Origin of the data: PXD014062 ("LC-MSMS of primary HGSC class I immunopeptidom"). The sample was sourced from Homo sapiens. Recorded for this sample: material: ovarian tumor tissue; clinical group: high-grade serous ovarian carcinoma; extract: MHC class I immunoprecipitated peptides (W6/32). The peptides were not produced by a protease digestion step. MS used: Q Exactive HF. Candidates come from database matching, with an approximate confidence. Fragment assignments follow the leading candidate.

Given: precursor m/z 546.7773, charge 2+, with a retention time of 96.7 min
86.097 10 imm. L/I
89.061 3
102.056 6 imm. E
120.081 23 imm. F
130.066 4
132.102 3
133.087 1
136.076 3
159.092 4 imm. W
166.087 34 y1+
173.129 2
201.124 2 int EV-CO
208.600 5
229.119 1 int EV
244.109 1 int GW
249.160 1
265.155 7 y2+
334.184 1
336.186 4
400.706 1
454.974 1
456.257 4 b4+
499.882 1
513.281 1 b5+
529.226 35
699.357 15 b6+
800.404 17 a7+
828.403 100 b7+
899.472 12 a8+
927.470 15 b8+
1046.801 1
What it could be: {"GRLEGWEVF": "almost certain"}
Modified residues: none
Chemical formula: C51H73N13O14
Calculated monoisotopic mass: 1091.5400 Da
Bonds covered: 5 of 8
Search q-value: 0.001
From protein: NADH dehydrogenase [ubiquinone] 1 alpha subcomplex subunit 11 (NDUFA11, Q86Y39)
Species: Homo sapiens